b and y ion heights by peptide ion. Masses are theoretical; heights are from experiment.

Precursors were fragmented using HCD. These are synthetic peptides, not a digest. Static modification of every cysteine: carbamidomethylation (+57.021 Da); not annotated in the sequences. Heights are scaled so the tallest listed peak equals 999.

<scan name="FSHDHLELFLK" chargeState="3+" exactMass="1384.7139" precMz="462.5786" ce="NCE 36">
<mz>147.113 235.108 260.197 312.630 369.172 407.265 433.693 450.271 487.194 490.235 507.785 520.349 576.314 619.830 624.253 649.392 737.337 762.476 866.379 899.535 979.463 1014.562 1126.532</mz>
<h>999 120 639 110 200 280 549 40 230 200 50 270 90 80 360 270 160 110 360 110 250 80 20</h>
<ann>"y1" "b2" "y2" "b5++" "b6++" "y3" "b7++" "y7++" "b4" "b8++" "y8++" "y4" "y9++" "y10++" "b5" "y5" "b6" "y6" "b7" "y7" "b8" "y8" "b9"</ann>
</scan>

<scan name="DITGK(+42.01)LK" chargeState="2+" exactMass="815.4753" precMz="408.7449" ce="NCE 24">
<mz>229.118 260.197 294.689 330.166 430.302 487.324 588.372</mz>
<h>150 30 40 20 20 170 999</h>
<ann>"b2" "y2" "y5++" "b3" "y3" "y4" "y5"</ann>
</scan>

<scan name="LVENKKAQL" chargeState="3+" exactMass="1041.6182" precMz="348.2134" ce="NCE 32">
<mz>132.102 213.160 351.219 415.740 459.293 465.274 587.388 701.430 830.473</mz>
<h>999 441 588 617 705 881 823 823 529</h>
<ann>"y1" "b2" "y6++" "y7++" "y4" "y8++" "y5" "y6" "y7"</ann>
</scan>